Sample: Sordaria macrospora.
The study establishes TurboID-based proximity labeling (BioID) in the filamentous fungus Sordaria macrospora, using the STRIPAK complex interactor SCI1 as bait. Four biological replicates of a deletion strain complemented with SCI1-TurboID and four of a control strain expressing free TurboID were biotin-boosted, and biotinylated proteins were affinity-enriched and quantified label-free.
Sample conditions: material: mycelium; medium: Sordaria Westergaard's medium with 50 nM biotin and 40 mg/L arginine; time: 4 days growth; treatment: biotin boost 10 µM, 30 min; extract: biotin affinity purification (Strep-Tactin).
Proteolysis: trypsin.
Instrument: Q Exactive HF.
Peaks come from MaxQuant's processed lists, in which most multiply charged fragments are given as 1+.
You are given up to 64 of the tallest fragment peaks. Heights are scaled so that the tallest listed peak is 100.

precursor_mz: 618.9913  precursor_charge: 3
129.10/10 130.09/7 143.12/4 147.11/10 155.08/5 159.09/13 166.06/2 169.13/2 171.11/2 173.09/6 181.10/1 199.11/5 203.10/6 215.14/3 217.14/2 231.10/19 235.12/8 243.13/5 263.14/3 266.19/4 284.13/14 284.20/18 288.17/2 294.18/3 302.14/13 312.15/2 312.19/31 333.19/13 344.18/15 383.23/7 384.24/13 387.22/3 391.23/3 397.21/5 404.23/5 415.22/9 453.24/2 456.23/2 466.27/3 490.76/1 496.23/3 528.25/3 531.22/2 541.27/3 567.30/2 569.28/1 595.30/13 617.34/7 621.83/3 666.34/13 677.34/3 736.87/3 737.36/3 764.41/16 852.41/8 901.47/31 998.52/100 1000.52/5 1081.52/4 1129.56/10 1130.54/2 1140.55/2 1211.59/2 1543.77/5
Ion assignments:
147.11 → y1+
333.19 → y2+
404.23 → y3+
617.34 → y5+
764.41 → y6+
901.47 → y7+
998.52 → y8+
1129.56 → y9+
621.83 → y10++
736.87 → y12++
1543.77 → y13+
199.11 → b2+
312.19 → b3+
383.23 → b4+
129.10 → y1-H2O+
130.09 → y1-NH3+
677.34 → y11-H2O++
181.10 → b2-H2O+
294.18 → b3-H2O+
466.27 → b5-H2O+
171.11 → a2+
284.20 → a3+
155.08 → int(AT-H2O)
173.09 → int(AT)
203.10 → int(TE-CO)
215.14 → int(EL-CO)
231.10 → int(TE)
235.12 → int(PH)
243.13 → int(EL)
284.13 → int(ATE-H2O)
302.14 → int(ATE)
344.18 → int(TEL)
415.22 → int(LATE)
496.23 → int(PHFN)
595.30 → int(PHFNV)
666.34 → int(PHFNVA)
159.09 → immonium W
737.36 → y12++ M+1
Matches:
1. (+27.99)-LGLATELMPHFNVAWK (85%)
2. anything else (15%)
Molecular formula: C87H131N21O22S | Error: +1.2 ppm | Share of listed intensity explained: 84% | Cleavages seen: 12 of 15 | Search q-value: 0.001 | Species: Sordaria macrospora